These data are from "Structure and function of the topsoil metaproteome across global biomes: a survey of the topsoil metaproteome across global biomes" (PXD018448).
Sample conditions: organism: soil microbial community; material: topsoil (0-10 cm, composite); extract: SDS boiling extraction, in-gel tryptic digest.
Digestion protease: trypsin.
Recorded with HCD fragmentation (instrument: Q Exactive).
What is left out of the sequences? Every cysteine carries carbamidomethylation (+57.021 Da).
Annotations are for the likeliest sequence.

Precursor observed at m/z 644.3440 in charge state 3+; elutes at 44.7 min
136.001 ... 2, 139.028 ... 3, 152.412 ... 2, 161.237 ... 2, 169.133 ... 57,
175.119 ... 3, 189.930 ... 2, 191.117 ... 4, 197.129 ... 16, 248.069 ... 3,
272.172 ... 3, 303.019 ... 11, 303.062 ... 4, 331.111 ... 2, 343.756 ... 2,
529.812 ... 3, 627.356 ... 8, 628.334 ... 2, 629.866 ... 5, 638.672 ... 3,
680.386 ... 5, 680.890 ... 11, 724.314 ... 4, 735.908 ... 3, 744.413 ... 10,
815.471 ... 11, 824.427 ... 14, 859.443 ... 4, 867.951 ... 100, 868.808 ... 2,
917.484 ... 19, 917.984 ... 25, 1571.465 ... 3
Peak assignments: 175.119 -> y_1, 272.172 -> y_2, 815.471 -> y_7, 529.812 -> y_9++, 629.866 -> y_11++, 680.386 -> y_12++, 744.413 -> y_13++, 824.427 -> y_14++, 867.951 -> y_15++, 917.484 -> y_16++, 197.129 -> b_2, 735.908 -> y_13-NH3++, 859.443 -> y_15-NH3++, 169.133 -> a_2, 638.672 -> p-NH3+++, 248.069 -> int SC, 917.984 -> y_16++ isotope
Match: PVSCQTTVSRPVTFVPR
Confidence in the match: 0.99
Bond coverage: 10 of 16; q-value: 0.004; Order not shown by the fragments: T7-V8, S9-R10, P11-V15